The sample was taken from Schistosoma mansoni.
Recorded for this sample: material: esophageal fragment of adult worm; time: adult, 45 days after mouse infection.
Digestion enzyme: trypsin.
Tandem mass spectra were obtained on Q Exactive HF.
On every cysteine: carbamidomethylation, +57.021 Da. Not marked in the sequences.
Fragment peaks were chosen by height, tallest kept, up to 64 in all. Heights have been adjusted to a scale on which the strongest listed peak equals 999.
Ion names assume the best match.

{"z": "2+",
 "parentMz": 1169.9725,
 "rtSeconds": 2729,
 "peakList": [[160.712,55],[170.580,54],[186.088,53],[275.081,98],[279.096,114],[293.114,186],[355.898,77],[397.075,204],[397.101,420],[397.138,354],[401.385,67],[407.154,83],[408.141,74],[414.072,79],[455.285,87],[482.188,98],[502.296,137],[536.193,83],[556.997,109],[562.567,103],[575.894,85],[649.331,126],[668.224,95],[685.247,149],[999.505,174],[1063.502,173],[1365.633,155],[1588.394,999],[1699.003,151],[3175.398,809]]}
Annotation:
mz,ion
502.296,y4
649.331,y5
1063.502,y9
1365.633,y12
279.096,b2
685.247,b5
999.505,y9-CH4SO
Peptide matches:
1. YDYENCESSQGDEIM[+15.9949]NQLK - 90%
Molecular formula: C95H143N25O40S2; Theoretical neutral mass: 2337.9366 Da; Share of listed intensity explained: 19%; Backbone bonds with an ion: 6 of 18; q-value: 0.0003; Residues whose order the peaks leave open: Y1-D2, Y3-N5, C6-E7, S8-Q10, G11-I14, N16-K19